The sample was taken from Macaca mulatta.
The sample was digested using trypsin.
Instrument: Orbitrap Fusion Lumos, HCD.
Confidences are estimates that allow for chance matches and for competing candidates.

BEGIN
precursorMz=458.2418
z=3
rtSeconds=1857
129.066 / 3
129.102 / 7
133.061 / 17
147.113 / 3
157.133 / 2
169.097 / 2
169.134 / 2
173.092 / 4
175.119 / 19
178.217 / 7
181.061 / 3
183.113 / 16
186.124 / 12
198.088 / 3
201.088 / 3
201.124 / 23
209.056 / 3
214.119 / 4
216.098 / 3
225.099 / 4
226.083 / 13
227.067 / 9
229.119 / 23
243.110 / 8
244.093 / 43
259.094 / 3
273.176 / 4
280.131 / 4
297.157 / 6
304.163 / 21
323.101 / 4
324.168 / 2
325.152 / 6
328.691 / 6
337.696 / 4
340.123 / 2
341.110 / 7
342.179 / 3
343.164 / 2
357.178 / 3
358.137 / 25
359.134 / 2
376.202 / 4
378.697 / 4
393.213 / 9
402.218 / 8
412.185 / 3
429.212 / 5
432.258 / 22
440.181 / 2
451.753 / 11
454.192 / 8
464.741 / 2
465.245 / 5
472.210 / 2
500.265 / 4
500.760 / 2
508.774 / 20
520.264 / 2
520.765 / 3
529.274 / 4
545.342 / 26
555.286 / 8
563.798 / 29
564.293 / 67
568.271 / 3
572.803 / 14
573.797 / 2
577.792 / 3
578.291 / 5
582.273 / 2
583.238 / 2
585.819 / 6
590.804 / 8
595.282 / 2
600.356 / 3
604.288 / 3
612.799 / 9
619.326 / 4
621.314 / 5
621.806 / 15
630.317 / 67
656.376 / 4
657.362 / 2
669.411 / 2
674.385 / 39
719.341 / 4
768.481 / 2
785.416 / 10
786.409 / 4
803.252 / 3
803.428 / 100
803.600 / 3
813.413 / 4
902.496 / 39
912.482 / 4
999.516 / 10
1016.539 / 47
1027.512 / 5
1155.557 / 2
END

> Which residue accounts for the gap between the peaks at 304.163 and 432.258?
Gap: 128.095 | Match: lysine (K) | Residue mass: 128.095

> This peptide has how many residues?
Number of residues: 11.

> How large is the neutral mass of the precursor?
The m/z less the proton mass (1.00728), all multiplied by 3, is 1371.704 Da.

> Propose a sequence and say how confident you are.
IDQNVEELKER
Est. probability: 99%

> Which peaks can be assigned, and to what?
- 175.119: y1
- 304.163: y2
- 432.258: y3
- 545.342: y4
- 273.176: y4++
- 674.385: y5
- 337.696: y5++
- 803.428: y6
- 402.218: y6++
- 902.496: y7
- 451.753: y7++
- 1016.539: y8
- 508.774: y8++
- 572.803: y9++
- 630.317: y10++
- 229.119: b2
- 357.178: b3
- 656.376: y5-H2O
- 657.362: y5-NH3
- 328.691: y5-H2O++
- 785.416: y6-H2O
- 786.409: y6-NH3
- 393.213: y6-H2O++
- 999.516: y8-NH3
- 500.265: y8-NH3++
- 563.798: y9-H2O++
- 564.293: y9-NH3++
- 621.314: y10-H2O++
- 621.806: y10-NH3++
- 454.192: b4-NH3
- 201.124: a2
- 186.124: NV-CO internal
- 214.119: NV internal
- 216.098: DQ-CO internal
- 243.110: QN internal
- 244.093: DQ internal
- 259.094: EE internal
- 325.152: NVE-H2O internal
- 342.179: QNV internal
- 343.164: NVE internal
- 358.137: DQN internal

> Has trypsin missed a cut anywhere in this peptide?
The missed-cleavage count is 1, with no cut after K9.

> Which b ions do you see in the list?
b2 and b3.